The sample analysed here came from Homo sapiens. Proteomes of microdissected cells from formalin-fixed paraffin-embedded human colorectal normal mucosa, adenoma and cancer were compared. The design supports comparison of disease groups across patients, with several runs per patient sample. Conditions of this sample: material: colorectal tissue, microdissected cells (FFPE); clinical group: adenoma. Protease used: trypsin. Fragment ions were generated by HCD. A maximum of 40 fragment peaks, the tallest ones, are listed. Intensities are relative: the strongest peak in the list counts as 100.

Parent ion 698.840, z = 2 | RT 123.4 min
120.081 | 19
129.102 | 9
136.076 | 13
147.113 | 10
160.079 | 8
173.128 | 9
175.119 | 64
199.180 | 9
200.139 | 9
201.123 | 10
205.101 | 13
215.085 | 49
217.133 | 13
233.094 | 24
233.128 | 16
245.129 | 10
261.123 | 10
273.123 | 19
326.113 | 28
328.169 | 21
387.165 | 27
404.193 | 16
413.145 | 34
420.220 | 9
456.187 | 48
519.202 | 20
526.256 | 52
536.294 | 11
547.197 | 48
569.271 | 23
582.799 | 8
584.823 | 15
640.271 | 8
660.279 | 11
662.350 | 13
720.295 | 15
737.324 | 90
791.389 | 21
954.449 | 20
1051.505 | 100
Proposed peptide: MTIPYEELSGTR
Certainty: firm, 99%
PTMs: none; Elemental formula: C60H97N15O21S; Bond coverage: 7 of 11; Protein's organism: Homo sapiens; Observed mass: 1395.665 Da; Residues the ladder does not order: M1-T2, E7-L8, S9-T11
Annotation:
120.081 | 19 = ?
129.102 | 9 = ?
136.076 | 13 = immonium Y
147.113 | 10 = ?
160.079 | 8 = ?
173.128 | 9 = LS-CO internal
175.119 | 64 = y1
199.180 | 9 = ?
200.139 | 9 = ?
201.123 | 10 = LS internal
205.101 | 13 = a2
215.085 | 49 = b2-H2O
217.133 | 13 = ?
233.094 | 24 = b2
233.128 | 16 = PY-CO internal
245.129 | 10 = ?
261.123 | 10 = PY internal
273.123 | 19 = ?
326.113 | 28 = ?
328.169 | 21 = b3-H2O
387.165 | 27 = ?
404.193 | 16 = ?
413.145 | 34 = ?
420.220 | 9 = y4
456.187 | 48 = ?
519.202 | 20 = ?
526.256 | 52 = y9++
536.294 | 11 = ?
547.197 | 48 = ?
569.271 | 23 = ?
582.799 | 8 = y10++
584.823 | 15 = ?
640.271 | 8 = ?
660.279 | 11 = ?
662.350 | 13 = y6
720.295 | 15 = ?
737.324 | 90 = ?
791.389 | 21 = y7
954.449 | 20 = y8
1051.505 | 100 = y9